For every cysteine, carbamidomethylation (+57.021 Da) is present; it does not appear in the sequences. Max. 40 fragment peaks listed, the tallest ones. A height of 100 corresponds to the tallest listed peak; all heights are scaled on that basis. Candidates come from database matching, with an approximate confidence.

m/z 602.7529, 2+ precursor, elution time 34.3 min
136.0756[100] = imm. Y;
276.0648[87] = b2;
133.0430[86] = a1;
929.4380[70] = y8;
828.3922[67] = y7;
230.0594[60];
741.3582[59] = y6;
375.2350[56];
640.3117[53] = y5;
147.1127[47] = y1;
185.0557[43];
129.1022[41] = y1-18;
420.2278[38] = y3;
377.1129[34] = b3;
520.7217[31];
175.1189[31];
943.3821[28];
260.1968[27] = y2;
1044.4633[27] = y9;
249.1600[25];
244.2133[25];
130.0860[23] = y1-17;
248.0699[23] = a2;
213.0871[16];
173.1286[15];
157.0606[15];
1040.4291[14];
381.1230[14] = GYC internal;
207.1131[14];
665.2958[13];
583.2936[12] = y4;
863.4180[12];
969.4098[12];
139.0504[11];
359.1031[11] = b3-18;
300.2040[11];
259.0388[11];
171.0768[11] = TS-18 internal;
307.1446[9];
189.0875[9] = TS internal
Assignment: CDTSTGYCIK, very high
Modified residues: only the fixed ones
Calculated mass: 1203.4900 Da
Precursor mass error: +1.0 ppm
Share of listed intensity explained: 65%
Bonds covered: 9 of 9
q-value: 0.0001
Taxon: Entamoeba histolytica
Measured neutral mass: 1203.491 Da
Order not shown by the fragments: none

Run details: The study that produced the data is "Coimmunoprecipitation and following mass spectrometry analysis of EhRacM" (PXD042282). Sampled organism(s): Entamoeba histolytica HM-1:IMSS. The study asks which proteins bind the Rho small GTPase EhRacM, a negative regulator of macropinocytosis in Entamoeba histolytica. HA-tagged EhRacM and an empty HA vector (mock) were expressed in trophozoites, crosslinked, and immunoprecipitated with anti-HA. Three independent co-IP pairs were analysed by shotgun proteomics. The digest was prepared with trypsin. Recorded on Orbitrap Fusion Lumos.